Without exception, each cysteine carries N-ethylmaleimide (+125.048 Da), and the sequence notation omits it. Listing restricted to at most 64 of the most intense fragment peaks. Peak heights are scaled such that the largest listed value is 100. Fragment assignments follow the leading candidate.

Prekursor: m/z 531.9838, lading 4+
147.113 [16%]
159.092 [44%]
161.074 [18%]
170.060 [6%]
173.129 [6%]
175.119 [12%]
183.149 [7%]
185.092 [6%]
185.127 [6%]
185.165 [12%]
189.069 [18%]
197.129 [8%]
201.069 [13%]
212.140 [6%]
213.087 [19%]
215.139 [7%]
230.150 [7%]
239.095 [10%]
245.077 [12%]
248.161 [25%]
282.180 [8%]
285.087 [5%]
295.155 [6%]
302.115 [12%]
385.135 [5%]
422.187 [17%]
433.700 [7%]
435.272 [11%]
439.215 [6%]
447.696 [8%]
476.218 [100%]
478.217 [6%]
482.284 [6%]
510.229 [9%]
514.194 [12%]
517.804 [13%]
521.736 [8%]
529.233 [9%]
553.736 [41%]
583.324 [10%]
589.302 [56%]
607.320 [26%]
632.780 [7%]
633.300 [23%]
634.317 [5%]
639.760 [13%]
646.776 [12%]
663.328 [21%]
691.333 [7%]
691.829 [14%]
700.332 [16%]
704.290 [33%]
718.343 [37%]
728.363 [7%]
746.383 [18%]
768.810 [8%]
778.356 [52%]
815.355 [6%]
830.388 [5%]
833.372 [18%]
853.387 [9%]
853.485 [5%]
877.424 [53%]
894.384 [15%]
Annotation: 147.11 (y1); 248.16 (y2); 476.22 (y3); 589.30 (y4); 295.16 (y4^2); 718.34 (y5); 833.37 (y6); 510.23 (y7^2); 894.38 (b6); 447.70 (b6^2); 553.74 (b8^2); 646.78 (b9^2); 704.29 (b10^2); 768.81 (b11^2); 230.15 (y2-H2O); 700.33 (y5-H2O); 815.36 (y6-H2O); 212.14 (b2-CH4SO); 830.39 (b6-CH4SO); 185.09 (int. PD-CO); 213.09 (int. PD); 245.08 (int. DE); 302.12 (int. DW); 514.19 (int. PDWD); 159.09 (Imm-W)
Putative peptide: M(ox)KDKCFPDWDEICTK
Reliability: 0.99
Molecular formula: C93H137N21O30S3; Intensity explained: 52%; Backbone bonds with an ion: 8 of 14; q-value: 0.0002

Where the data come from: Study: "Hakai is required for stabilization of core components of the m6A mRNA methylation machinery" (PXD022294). Sample source (organism): Drosophila melanogaster. Recorded for this sample: strain: S2R+; material: cells; silac mix: Hakai knockdown (heavy) vs lacZ control knockdown (light), forward. Proteins were subjected to digestion with trypsin. MS instrument: Q Exactive Plus | fragmentation: HCD.